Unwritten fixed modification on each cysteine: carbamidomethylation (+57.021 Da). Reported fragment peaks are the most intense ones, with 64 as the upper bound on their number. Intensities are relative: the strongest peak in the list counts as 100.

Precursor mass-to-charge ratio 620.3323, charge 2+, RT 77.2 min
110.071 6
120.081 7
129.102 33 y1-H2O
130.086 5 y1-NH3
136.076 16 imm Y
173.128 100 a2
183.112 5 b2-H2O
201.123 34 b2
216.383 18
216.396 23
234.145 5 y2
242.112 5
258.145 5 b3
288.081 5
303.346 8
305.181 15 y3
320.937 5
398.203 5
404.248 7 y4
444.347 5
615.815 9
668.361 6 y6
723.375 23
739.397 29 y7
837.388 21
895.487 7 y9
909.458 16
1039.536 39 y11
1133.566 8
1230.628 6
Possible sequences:
1. SLGSGVATYVASK 0.99
Modifications: none
Formula: C54H90N14O19
Calculated mass: 1238.6507 Da
Mass error: -0.5 ppm
Explained intensity: 64%
Stretches of unproven order: S1-L2, G5-V6, T8-Y9, S12-K13

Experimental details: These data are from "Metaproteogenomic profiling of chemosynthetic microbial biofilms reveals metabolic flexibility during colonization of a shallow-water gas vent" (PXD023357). Experimental condition: organism: microbial mat metagenome (Epsilon- and Gammaproteobacteria); material: filamentous microbial biofilm; setting: shallow-water marine gas vent, about 3 m depth; extract: total protein, Laemmli buffer and urea, in-gel trypsin digest; method: label-free nanoLC-MS/MS, C18, Q Exactive HF, data-dependent acquisition. Proteins were digested with trypsin.